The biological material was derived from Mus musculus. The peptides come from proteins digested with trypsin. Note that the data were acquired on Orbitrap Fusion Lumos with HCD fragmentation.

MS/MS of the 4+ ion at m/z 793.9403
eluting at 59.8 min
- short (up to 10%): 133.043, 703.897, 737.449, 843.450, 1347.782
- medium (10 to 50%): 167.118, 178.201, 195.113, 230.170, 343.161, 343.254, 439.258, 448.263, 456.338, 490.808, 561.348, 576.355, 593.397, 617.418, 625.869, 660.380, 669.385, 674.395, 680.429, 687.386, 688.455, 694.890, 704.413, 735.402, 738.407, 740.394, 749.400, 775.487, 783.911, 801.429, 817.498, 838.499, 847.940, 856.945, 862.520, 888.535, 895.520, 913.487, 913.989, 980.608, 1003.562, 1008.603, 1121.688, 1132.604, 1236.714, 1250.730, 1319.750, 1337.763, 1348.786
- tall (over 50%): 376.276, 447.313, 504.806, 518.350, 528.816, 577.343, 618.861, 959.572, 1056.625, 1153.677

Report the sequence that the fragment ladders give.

The precursor has m/z 793.9403 and charge 4+, which gives a neutral mass of 3171.732 Da.

Beginning at water plus a proton (19.018), read the y ions from the C-terminus:
y1 376.276: +357.258 = K(+229.16)
y2 447.313: +71.037 = A
y3 518.350: +71.037 = A
y4 617.418: +99.068 = V
y5 688.455: +71.037 = A
y6 775.487: +87.032 = S
y7 862.520: +87.033 = S
y8 959.572: +97.052 = P
y9 1056.625: +97.053 = P
y10 1153.677: +97.052 = P
y11 1250.730: +97.053 = P
y12 1347.782: +97.052 = P
Delta mass, final y ion to intact peptide (MH+): 1824.96 = a stretch of undetermined residues

b ladder, starting at 1.007 for a proton, read from the N-terminus:
b1 343.254: +342.247 = L/I with the terminal +229.16
b2 456.338: +113.084 = L/I
b3 593.397: +137.059 = H
b4 680.429: +87.032 = S
b5 737.449: +57.020 = G
b6 838.499: +101.050 = T
b7 895.520: +57.021 = G
b8 1008.603: +113.083 = L/I
b9 1121.688: +113.085 = L/I
b10 1236.714: +115.026 = D
b11 1337.763: +101.049 = T

The complement of y 1347.782 lies 488.20 from b 1337.763: a stretch of undetermined residues

The steps fix (+229.16)-LLHSGTGLLDT[gap 488.20]PPPPPSSAVAAK(+229.16), where a mass stands for residues that they leave open. Read L as L or I.

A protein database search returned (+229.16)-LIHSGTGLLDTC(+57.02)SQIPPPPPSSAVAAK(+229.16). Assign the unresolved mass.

Gap 488.20 -> C(+57.02)SQI (488.205)
Its calculated mass is 3171.737 Da, and the precursor gives 3171.732.

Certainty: very high
Fragment ions:
133.04  C(cam) immonium
167.12  internal-PP-CO
195.11  internal-PP
230.17  intact tag
343.16  internal-PSSA
343.25  b_1
376.28  y_1
439.26  b_7-H2O^2
447.31  y_2
448.26  b_7^2
456.34  b_2
504.81  b_8^2
518.35  y_3
528.82  y_9^2
561.35  b_9^2
577.34  y_10^2
593.40  b_3
617.42  y_4
618.86  b_10^2
625.87  y_11^2
660.38  b_11-H2O^2
669.39  b_11^2
674.40  y_12^2
680.43  b_4
688.46  y_5
737.45  b_5
740.39  b_12-H2O^2
749.40  b_12^2
775.49  y_6
783.91  b_13-H2O^2
838.50  b_6
847.94  b_14-H2O^2
856.95  b_14^2
862.52  y_7
895.52  b_7
913.49  b_15^2
913.99  b_15^2 isotope
959.57  y_8
980.61  a_8
1008.60  b_8
1056.63  y_9
1121.69  b_9
1153.68  y_10
1236.71  b_10
1250.73  y_11
1319.75  b_11-H2O
1337.76  b_11
1347.78  y_12
1348.79  y_12 isotope